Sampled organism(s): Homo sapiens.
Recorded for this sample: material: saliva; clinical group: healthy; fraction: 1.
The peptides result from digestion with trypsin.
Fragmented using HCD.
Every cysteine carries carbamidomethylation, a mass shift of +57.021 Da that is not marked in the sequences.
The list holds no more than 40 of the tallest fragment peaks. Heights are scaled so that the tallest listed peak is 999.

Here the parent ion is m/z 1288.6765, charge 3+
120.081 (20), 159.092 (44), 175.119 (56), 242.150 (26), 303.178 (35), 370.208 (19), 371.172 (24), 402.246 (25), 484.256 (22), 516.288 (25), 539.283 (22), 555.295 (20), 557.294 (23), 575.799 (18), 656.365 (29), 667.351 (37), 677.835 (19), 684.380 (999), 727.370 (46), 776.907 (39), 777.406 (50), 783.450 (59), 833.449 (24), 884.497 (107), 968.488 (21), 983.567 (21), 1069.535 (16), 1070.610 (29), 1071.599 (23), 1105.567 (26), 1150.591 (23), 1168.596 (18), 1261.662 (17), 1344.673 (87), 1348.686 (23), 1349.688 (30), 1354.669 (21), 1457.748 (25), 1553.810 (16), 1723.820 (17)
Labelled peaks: 159.092 -> W immonium, 175.119 -> y1+, 242.150 -> int(LQ), 303.178 -> y2+, 370.208 -> int(LQQ), 371.172 -> b3+, 402.246 -> y3+, 484.256 -> b4+, 516.288 -> y4+, 555.295 -> b5+, 667.351 -> y6-NH3+, 684.380 -> y6+, 783.450 -> y7+, 884.497 -> y8+, 968.488 -> b9+, 983.567 -> y9+, 1069.535 -> b10+, 1150.591 -> b11-H2O+, 1168.596 -> b11+, 1344.673 -> y13+, 1354.669 -> b13+, 1457.748 -> y14+
Peptide call: SPWLAGNELTVADVVLWSVLQQIGGCSVTVPANVQR (confident, 99%)
Calculated mass: 3863.0040 Da | Precursor error: +1.0 ppm | Cleavages seen: 17 of 35 | Protein match: Aminoacyl tRNA synthase complex-interacting multifunctional protein 2 (AIMP2, Q13155) | Residues: 266-301 | Organism: Homo sapiens | Precursor neutral mass: 3863.008 Da | Residues whose order the peaks leave open: S1-W3, G6-L9, A12-D13, V14-Q22, G24-S27, P31-A32